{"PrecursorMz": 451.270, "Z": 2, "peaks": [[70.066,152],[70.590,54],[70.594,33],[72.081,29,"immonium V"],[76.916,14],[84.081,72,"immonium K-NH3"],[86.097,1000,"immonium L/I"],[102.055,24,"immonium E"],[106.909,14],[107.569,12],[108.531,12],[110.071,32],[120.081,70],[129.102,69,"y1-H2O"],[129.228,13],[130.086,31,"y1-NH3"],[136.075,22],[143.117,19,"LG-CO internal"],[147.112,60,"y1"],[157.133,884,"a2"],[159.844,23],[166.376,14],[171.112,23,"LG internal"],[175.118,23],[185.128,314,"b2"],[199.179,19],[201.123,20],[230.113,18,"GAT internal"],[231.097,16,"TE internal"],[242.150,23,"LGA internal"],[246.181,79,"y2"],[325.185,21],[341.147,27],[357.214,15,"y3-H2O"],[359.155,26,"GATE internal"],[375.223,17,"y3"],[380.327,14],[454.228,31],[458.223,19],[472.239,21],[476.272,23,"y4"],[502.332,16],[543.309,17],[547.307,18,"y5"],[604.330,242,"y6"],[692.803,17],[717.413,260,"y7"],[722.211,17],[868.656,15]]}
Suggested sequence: AILGATEVK (99%)
Modifications: none
Chemical formula: C40H72N10O13
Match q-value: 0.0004
Species: Homo sapiens
Stretches of unproven order: A1-I2

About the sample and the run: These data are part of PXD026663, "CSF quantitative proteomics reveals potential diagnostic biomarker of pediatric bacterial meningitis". The material is from Homo sapiens. Recorded for this sample: material: cerebrospinal fluid. The protein sample was treated with trypsin for digestion. Instrument: Q Exactive. Note that fragments of known charge are reported as if singly charged.